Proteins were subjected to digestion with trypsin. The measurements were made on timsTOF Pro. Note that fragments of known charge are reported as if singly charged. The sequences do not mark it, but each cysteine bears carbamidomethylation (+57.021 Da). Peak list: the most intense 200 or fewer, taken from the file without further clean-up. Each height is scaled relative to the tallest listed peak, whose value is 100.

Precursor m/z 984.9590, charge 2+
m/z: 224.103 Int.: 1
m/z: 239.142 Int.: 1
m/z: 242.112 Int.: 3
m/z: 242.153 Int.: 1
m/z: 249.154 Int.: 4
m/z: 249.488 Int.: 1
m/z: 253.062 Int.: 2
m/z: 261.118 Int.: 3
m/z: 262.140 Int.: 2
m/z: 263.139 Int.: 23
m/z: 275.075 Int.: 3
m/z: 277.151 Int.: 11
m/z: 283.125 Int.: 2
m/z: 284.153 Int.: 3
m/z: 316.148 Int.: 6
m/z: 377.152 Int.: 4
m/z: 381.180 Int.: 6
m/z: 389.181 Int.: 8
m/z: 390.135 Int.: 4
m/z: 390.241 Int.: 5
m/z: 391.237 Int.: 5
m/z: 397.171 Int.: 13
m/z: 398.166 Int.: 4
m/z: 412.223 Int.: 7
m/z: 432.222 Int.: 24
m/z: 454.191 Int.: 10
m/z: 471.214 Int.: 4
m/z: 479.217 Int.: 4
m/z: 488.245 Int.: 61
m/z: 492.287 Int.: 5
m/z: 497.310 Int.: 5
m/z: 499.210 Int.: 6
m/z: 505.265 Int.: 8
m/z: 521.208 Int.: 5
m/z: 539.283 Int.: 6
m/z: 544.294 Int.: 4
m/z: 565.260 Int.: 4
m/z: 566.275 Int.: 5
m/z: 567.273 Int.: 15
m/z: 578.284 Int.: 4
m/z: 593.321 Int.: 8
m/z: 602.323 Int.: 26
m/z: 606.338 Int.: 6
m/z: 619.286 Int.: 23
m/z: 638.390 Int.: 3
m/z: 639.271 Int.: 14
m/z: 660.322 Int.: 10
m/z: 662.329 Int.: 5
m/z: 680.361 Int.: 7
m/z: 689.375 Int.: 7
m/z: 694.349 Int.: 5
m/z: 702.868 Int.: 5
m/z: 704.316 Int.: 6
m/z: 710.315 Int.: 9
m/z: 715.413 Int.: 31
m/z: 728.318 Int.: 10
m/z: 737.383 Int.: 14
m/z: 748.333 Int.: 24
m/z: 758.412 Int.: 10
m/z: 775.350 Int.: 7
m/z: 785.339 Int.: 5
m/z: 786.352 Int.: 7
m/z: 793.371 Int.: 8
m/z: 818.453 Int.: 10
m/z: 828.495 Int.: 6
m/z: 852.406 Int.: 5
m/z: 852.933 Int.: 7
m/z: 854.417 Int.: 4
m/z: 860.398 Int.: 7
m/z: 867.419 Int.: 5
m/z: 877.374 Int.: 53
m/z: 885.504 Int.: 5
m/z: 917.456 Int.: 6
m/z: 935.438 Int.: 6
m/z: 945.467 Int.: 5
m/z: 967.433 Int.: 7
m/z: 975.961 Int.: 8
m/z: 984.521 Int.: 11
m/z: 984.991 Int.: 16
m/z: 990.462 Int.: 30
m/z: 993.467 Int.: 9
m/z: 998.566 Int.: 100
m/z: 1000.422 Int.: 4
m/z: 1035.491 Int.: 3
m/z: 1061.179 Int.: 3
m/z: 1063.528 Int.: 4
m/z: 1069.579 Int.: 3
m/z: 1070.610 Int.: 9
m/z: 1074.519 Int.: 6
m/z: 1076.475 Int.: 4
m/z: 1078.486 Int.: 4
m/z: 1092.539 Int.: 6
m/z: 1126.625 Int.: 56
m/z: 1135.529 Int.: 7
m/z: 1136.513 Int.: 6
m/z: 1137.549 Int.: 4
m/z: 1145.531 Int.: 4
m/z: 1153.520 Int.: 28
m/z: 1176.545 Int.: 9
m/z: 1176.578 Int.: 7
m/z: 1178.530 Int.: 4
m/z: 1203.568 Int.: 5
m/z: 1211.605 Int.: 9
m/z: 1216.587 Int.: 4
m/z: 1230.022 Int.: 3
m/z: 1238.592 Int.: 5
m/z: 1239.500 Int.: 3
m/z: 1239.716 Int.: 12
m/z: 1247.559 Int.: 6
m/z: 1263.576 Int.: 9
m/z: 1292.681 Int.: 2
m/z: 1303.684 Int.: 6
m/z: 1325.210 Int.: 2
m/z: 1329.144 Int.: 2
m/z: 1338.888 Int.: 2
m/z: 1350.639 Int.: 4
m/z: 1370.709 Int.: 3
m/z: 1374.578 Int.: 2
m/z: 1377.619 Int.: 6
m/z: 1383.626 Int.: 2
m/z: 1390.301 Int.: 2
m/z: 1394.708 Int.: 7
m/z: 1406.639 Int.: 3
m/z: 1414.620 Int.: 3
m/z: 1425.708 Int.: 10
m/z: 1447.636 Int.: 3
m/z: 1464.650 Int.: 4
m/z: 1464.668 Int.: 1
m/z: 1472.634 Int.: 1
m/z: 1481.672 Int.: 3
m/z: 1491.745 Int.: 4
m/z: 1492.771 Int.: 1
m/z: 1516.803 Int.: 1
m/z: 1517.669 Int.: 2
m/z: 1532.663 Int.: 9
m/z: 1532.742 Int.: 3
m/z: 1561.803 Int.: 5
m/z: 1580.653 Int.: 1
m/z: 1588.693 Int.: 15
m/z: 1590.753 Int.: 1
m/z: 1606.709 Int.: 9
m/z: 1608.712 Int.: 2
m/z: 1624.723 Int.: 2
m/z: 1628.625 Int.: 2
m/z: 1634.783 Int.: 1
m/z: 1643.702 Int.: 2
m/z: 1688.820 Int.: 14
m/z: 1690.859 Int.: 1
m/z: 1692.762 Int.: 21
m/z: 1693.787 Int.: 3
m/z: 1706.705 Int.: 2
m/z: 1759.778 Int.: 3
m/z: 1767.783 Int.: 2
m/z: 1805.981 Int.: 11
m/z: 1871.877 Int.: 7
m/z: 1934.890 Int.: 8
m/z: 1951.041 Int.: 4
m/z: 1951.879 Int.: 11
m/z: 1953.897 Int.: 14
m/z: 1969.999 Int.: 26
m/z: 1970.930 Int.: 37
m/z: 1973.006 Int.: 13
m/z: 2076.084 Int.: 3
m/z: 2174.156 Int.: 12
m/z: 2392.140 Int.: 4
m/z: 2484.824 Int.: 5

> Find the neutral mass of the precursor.
Multiplying (m/z − 1.00728) by 2 gives a neutral mass of 1967.903 Da.

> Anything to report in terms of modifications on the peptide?
Modifications to report: none.

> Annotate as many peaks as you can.
b2	277.151
int. EEM	390.135
b3	390.241
y4	488.245
b4	505.265
y5	619.286
y6	748.333
b7	793.371
y7	877.374
prec-H2O 2+	975.961
y8	990.462
b9-H2O	1074.519
b9	1092.539
y9	1176.545
b10-H2O	1203.568
y10	1263.576
b11	1350.639
y11	1377.619
y12-NH3	1447.636
y12	1464.650
b12	1481.672
y14	1692.762

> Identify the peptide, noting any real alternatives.
YLLDSNSWIEEMPSER
Match probability: 99%

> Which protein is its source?
Complement C4-A (C4A, P0C0L4), residues 1701 to 1716; it is shared, with other genes numbering 1.

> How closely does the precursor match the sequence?
Expected m/z 984.9540; deviation +5.1 ppm.